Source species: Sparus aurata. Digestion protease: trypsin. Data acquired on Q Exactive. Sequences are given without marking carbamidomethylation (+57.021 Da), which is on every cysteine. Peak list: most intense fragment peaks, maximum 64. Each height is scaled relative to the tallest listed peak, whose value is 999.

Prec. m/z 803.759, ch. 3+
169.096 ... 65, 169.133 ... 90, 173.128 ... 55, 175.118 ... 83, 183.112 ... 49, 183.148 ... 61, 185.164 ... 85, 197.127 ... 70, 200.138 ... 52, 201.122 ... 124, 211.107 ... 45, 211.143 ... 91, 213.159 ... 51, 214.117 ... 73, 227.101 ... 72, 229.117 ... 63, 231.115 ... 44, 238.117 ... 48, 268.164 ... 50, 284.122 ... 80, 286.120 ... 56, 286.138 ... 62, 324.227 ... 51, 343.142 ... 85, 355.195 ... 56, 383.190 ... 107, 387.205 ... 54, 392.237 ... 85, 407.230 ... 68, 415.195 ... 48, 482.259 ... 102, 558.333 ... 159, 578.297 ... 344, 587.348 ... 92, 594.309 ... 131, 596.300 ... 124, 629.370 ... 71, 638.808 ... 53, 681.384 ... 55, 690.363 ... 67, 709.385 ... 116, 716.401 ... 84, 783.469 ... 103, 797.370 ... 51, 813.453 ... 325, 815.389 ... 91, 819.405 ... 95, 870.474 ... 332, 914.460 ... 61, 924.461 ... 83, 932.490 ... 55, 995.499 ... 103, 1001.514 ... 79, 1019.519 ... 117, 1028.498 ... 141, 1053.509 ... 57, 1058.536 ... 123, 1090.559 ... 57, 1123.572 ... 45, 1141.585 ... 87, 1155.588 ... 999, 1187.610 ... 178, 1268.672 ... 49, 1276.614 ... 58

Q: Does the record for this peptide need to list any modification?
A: Nope.

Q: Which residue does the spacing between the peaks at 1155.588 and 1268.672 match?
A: The gap is 113.084, which matches leucine or isoleucine (L/I), residue mass 113.084.

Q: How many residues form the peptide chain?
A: It contains 25 residues.

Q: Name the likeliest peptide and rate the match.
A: EVGFPEGVVNILPGMGPSAGAAIAR
Match probability: 99%
Runners-up: none close

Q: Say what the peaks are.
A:
mz,ion
175.118,y1
183.148,internal-LP-CO
201.122,a2
211.107,b2-H2O
211.143,internal-LP
214.117,internal-VN
227.101,internal-PE
229.117,b2
268.164,internal-LPG
284.122,internal-PEG
286.120,internal-PGM
286.138,b3
324.227,internal-ILP
343.142,internal-PGMG
383.190,internal-PEGV
407.230,y9++
415.195,b4-H2O
482.259,internal-PEGVV
558.333,y6
578.297,y13++
596.300,internal-PEGVVN
629.370,y7
716.401,y8
813.453,y9
815.389,b8
870.474,y10
914.460,b9
1001.514,y11
1028.498,b10
1058.536,y12
1123.572,b11-H2O
1141.585,b11
1155.588,y13
1268.672,y14